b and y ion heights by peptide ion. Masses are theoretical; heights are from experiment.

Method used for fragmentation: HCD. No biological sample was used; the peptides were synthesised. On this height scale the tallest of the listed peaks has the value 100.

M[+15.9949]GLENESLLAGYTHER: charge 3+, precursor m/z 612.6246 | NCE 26
175.12(7) y1
205.06(23) b2
271.64(3) y4++
304.16(6) y2
318.15(36) b3
353.17(5) y5++
381.68(16) y6++
417.20(41) y7++
441.22(11) y3
447.19(9) b4
473.74(34) y8++
530.28(9) y9++
542.27(25) y4
561.23(3) b5
573.80(19) y10++
638.32(15) y11++
690.28(8) b6
695.34(44) y12++
705.33(20) y5
759.86(80) y13++
762.35(100) y6
777.31(19) b7
816.40(20) y14++
833.39(99) y7
844.92(32) y15++
890.39(38) b8
946.47(37) y8
1003.48(7) b9
1059.56(4) y9
1131.54(2) b11
1146.59(5) y10

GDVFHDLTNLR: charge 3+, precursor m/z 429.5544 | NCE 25
173.06(25) b2
175.12(9) y1
252.15(2) y4++
272.12(4) b3
288.20(10) y2
402.25(36) y3
434.74(100) y7++
503.29(34) y4
508.27(97) y8++
557.80(67) y9++
615.32(8) y10++
616.38(17) y5
671.28(4) b6
731.40(53) y6
784.36(5) b7
868.46(12) y7

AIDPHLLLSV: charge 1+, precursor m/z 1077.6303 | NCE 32
205.12(1) y2
300.16(7) b3
397.21(4) b4
534.27(72) b5
544.37(3) y5
647.35(100) b6
681.43(9) y6
760.44(87) b7
778.48(73) y7
873.52(40) b8
893.51(2) y8
960.55(11) b9

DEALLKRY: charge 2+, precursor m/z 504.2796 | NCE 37
182.08(25) y1
245.08(91) b2
290.18(7) y4++
316.11(40) b3
338.18(14) y2
346.73(13) y5++
382.24(21) y6++
413.74(3) b7++
429.20(6) b4
446.77(6) y7++
466.28(46) y3
579.36(100) y4
670.38(4) b6
692.45(64) y5
763.48(83) y6
826.48(2) b7
892.53(5) y7

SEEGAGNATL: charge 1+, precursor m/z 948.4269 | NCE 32
217.08(100) b2
233.15(42) y2
346.12(40) b3
403.15(57) b4
474.18(44) b5
645.25(21) b7
716.28(99) b8

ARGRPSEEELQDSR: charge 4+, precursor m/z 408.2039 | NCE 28
175.12(4) y1
262.15(27) y2
377.18(24) y3
377.70(6) b7++
442.22(26) b8++
505.24(18) y4
506.74(100) b9++
563.29(21) b10++
618.32(1) y5